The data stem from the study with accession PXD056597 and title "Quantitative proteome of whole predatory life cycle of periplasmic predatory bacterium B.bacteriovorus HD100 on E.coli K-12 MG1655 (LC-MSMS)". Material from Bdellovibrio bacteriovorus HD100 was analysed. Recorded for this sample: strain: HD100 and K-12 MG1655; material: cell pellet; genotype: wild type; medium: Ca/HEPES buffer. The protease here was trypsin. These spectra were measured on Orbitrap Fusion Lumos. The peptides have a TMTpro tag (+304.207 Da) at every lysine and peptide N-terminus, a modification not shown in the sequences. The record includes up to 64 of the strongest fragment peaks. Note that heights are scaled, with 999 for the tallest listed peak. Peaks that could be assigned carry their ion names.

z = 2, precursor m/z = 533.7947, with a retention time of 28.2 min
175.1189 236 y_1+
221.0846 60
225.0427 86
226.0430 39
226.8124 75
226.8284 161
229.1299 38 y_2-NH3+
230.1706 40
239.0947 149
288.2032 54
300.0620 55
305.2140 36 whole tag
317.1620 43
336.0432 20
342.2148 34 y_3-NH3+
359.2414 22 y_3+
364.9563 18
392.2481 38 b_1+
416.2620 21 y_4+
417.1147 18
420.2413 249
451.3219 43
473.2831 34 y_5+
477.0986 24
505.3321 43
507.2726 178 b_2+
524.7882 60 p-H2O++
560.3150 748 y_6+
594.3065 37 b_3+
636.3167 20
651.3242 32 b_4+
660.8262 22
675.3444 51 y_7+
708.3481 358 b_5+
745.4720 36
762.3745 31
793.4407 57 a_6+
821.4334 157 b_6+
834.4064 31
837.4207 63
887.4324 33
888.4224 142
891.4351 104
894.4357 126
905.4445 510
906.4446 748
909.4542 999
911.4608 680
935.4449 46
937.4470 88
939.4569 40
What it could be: {"SDSGGLAR": "99%"}
Chemical formula: C37[13C]7H76N12[15N]2O16
Error: +0.9 ppm
Explained intensity: 30%
Source protein: Predicted Zn-dependent protease (Bd0700, Q6MPY8)
Species: Bdellovibrio bacteriovorus